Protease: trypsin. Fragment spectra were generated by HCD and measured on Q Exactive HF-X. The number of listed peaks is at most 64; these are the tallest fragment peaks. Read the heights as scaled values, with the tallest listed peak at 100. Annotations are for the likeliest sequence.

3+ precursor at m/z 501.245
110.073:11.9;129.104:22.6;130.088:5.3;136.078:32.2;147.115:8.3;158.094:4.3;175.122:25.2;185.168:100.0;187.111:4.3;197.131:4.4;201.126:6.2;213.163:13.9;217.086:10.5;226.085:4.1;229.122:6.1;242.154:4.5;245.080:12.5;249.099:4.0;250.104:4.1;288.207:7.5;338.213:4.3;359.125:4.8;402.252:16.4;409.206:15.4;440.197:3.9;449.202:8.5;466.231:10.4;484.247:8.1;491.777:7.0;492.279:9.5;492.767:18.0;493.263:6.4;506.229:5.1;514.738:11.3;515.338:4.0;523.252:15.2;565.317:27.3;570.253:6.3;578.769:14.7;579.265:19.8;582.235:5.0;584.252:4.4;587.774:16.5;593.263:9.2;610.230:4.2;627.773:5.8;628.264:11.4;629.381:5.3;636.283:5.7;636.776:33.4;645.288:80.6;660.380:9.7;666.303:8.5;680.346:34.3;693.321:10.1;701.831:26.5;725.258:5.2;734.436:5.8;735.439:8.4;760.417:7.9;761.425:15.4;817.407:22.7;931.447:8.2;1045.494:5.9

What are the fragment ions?
175.122 y1 +R; 288.207 y2 +L; 402.252 y3 +N; 565.317 y4 +Y; 680.346 y5 +D; 817.407 y6 +H; 409.206 y6²⁺; 931.447 y7 +N; 466.231 y7²⁺; 1045.494 y8 +N; 523.252 y8²⁺; 587.774 y9²⁺ +E; 645.288 y10²⁺ +D; 701.831 y11²⁺ +I; 213.163 b2 +VI; 158.094 y1-NH3; 514.738 y8-NH3²⁺; 578.769 y9-H2O²⁺; 579.265 y9-NH3²⁺; 636.283 y10-H2O²⁺; 636.776 y10-NH3²⁺; 693.321 y11-NH3²⁺; 185.168 a2; 201.126 ID-CO internal; 217.086 DE-CO internal; 229.122 ID internal; 245.080 DE internal; 359.125 DEN internal; 506.229 DYNL internal; 110.073 immonium H; 136.078 immonium Y

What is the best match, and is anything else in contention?
VIDENNHDYNLR (prob. 99%)

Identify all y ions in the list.
y1, y2, y3, y4, y5, y6, y7, y8, y9, y10 and y11.

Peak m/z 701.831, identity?
m/z 701.831 corresponds to y11²⁺, i.e. the last 11 residues (IDENNHDYNLR), charge 2+.

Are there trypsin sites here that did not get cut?
Zero.